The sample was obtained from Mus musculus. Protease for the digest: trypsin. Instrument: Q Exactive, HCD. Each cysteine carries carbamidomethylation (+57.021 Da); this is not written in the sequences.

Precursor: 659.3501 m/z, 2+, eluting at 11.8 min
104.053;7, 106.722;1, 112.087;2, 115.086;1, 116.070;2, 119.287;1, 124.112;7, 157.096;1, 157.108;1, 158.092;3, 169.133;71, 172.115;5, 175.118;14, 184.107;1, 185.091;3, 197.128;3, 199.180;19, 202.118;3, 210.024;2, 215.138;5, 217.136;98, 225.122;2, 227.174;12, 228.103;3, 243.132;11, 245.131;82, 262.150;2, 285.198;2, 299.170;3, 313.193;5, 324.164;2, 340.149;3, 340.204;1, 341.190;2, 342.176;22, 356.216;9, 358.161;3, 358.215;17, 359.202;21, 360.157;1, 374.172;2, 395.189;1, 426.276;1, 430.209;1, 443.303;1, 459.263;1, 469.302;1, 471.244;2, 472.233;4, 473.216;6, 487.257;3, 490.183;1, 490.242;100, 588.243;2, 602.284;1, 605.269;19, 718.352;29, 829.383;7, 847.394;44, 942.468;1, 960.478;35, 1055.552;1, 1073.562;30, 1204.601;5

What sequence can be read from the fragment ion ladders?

Precursor: m/z 659.3501; charge: 2+; neutral mass: 1316.686 Da.

In the y series, reading runs from the C-terminus and begins at water plus a proton (19.018):
y1 175.118: +156.100 = R
y2 262.150: +87.032 = S
y3 359.202: +97.052 = P
y4 490.242: +131.040 = M
y5 605.269: +115.027 = D
y6 718.352: +113.083 = L/I
y7 847.394: +129.042 = E
y8 960.478: +113.084 = L/I
y9 1073.562: +113.084 = L/I
y10 1204.601: +131.039 = M
Difference between MH+ and the last y ion: 113.09 = L/I

b series read N-terminus first; origin at a proton (1.007):
b2 245.131: +244.124 = possibly F + P, or L/I + M (order not shown)
b3 358.215: +113.084 = L/I

This spectrum was matched to IMLLELDMPSR, which has a computed mass of 1316.683 Da. Caveat: nothing in these steps tells L from I.

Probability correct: 99%
Fragment ions:
Imm-M	104.053
Imm-R-NH3	112.087
int PS-CO	157.096
y1-H2O	157.108
y1-NH3	158.092
y1	175.118
int PS	185.091
int LL-CO	199.180
int LE-CO	215.138
a2	217.136
int LE-H2O	225.122
int LL	227.174
int LE	243.132
b2	245.131
y2	262.150
int ELD-H2O	340.149
b3-H2O	340.204
y3-H2O	341.190
y3-NH3	342.176
int LLE	356.216
int ELD	358.161
b3	358.215
y3	359.202
int LDM	360.157
int LLEL	469.302
int LELD	471.244
y4-H2O	472.233
y4-NH3	473.216
int MLLE	487.257
y4	490.242
y5-NH3	588.243
y5	605.269
y6	718.352
y7-H2O	829.383
y7	847.394
y8-H2O	942.468
y8	960.478
y9-H2O	1055.552
y9	1073.562
y10	1204.601